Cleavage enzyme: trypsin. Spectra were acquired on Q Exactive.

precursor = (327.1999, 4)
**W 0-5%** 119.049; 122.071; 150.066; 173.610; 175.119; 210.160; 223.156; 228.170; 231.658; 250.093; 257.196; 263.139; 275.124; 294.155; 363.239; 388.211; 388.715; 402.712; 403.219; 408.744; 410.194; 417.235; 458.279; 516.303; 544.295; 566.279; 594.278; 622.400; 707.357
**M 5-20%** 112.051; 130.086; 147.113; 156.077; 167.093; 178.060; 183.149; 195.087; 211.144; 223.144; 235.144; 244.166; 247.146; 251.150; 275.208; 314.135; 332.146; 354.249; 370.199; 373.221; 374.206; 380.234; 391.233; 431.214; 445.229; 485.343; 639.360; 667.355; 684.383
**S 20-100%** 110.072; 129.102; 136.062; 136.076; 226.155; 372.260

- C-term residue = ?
  Lysine, i.e. K.

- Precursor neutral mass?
  Computed: 1304.770 Da. Method: (m/z − 1.00728) × 4.

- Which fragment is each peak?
  110.072 = imm(H) | 129.102 = y1-H2O | 130.086 = y1-NH3 | 136.076 = imm(Y) | 147.113 = y1 | 167.093 = int GH-CO | 195.087 = int GH | 210.160 = b2-H2O | 211.144 = b2-NH3 | 223.156 = int HI-CO | 226.155 = int PK | 228.170 = b2 | 235.144 = int VY-CO | 251.150 = int HI | 257.196 = y2-H2O | 263.139 = int VY | 275.124 = int HH | 275.208 = y2 | 294.155 = int VGH | 332.146 = int GHH | 354.249 = y3-H2O | 363.239 = a3 | 372.260 = y3 | 373.221 = b3-H2O | 374.206 = b3-NH3 | 380.234 = y6++ | 388.211 = int HHI | 391.233 = b3 | 402.712 = b7-NH3++ | 408.744 = y7++ | 431.214 = int VGHH | 445.229 = int GHHI | 458.279 = y8++ | 485.343 = y4 | 622.400 = y5 | 667.355 = b6-NH3 | 684.383 = b6

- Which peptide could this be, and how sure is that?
  1. KVYVGHHIPKK (0.99)

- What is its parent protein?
  Polyadenylate-binding protein, cytoplasmic and nuclear (pabp-1, Q7S6N6), residues 217 to 227.